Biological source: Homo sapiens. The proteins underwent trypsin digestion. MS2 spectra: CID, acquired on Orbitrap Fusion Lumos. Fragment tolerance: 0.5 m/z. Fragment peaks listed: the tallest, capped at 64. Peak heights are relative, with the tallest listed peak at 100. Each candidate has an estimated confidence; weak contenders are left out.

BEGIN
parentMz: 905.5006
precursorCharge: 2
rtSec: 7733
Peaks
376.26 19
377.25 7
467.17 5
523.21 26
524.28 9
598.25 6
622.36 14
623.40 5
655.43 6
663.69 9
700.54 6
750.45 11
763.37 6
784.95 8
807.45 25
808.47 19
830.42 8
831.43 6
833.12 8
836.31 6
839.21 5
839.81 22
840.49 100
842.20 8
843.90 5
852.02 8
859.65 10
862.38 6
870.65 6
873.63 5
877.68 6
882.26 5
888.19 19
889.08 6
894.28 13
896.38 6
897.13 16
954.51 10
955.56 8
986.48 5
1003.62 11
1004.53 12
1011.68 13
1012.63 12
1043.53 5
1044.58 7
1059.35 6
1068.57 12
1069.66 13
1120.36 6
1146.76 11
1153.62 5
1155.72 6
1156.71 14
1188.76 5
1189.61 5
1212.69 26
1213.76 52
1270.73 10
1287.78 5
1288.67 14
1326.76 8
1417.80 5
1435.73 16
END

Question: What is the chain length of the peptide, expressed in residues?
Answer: Residue count: 15.

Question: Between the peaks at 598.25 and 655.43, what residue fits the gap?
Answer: Here the gap is 57.18, a match for glycine (G) with its residue mass of 57.02.

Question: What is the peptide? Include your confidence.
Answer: EIELIGSGGFGQVFK(tmt)
Reliability: 99%

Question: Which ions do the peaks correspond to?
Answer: y1 376.26 | y2 523.21 | y3 622.36 | y4 750.45 | y5 807.45 | y6 954.51 | y7 1011.68 | y8 1068.57 | y9 1155.72 | y10 1212.69 | y11^2 663.69 | y14^2 840.49 | b5 598.25 | b6 655.43 | b10 1003.62 | b13 1287.78 | b4-H2O 467.17 | b10-NH3 986.48 | b11-NH3 1043.53 | b14-NH3 1417.80 | y1+i 377.25 | y2+i 524.28 | y3+i 623.40